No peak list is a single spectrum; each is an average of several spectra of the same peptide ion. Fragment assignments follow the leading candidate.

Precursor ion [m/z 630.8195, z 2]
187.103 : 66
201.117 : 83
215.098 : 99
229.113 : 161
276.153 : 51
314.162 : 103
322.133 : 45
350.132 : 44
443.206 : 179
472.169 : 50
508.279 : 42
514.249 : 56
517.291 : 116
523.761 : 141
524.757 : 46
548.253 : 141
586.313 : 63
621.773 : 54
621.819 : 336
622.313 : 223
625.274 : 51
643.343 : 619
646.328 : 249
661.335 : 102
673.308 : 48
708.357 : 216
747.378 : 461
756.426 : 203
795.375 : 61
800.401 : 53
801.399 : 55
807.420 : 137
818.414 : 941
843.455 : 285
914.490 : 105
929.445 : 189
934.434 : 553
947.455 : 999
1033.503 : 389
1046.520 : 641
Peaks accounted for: 276.153 is y2 +EK, 517.291 is y4 +QL, 646.328 is y5 +E, 747.378 is y6 +T, 818.414 is y7 +A, 947.455 is y8 +E, 1046.520 is y9 +V, 523.761 is y9++, 215.098 is b2 +DV, 314.162 is b3 +V, 443.206 is b4 +E, 514.249 is b5 +A, 800.401 is y7-H2O, 801.399 is y7-NH3, 929.445 is y8-H2O, 187.103 is a2, 201.117 is int. VE-CO, 229.113 is int. VE
Putative IDs:
- DVVEATEQLEK, 0.99
Theoretical neutral mass: 1259.6245 Da | Share of listed intensity explained: 55% | Backbone bonds with an ion: 7 of 10 | Residues whose order the peaks leave open: D1-V2, Q8-L9, E10-K11

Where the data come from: Material from Zea mays was analysed. These are CID spectra.